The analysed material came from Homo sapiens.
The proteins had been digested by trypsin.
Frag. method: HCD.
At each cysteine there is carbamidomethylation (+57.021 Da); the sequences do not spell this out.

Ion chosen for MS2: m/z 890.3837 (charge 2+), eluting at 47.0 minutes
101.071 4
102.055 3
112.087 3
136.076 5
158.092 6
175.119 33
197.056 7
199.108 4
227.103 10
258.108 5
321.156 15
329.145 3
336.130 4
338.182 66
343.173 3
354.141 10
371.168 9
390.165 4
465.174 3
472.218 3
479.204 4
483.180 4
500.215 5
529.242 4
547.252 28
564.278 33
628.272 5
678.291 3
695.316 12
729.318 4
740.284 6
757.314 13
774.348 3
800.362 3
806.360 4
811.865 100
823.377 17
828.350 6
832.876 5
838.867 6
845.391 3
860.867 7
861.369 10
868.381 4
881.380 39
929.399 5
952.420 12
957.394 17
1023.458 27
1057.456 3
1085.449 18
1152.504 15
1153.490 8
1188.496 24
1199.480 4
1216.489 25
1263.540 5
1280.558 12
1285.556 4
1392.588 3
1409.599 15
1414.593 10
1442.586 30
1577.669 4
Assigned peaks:
imm Q	101.071
imm E	102.055
imm R-NH3	112.087
imm Y	136.076
y1-NH3	158.092
y1	175.119
b2-H2O	197.056
internal PE-CO	199.108
internal PE	227.103
internal EQ	258.108
y2-NH3	321.156
internal QEA	329.145
y2	338.182
a3	343.173
b3-NH3	354.141
b3	371.168
internal PEY	390.165
a4	472.218
b8++	479.204
b4-NH3	483.180
b4	500.215
y4-NH3	547.252
y4	564.278
b5	628.272
y5-NH3	678.291
y5	695.316
a6	729.318
b6-NH3	740.284
b6	757.314
y12-H2O++	774.348
y13++	811.865
y6	823.377
b7	828.350
precursor-H2O++	881.380
a8	929.399
y7	952.420
b8	957.394
y8	1023.458
a9	1057.456
b9	1085.449
y9	1152.504
a10	1188.496
b10	1216.489
y10-NH3	1263.540
y10	1280.558
y11	1409.599
a12	1414.593
b12	1442.586
Match: (ac)-DGREQEAEQMPEYR (0.99)
Modified residues: acetylation on the N-terminus
Chemical formula: C72H110N22O29S
Precursor mass error: -0.1 ppm
Share of listed intensity explained: 90%
Protein match: Butyrophilin subfamily 1 member A1 (BTN1A1, Q13410)
Protein positions: 79-92
Species: Homo sapiens
Observed mass: 1778.753 Da
Residues the ladder does not order: G2-R3, P11-E12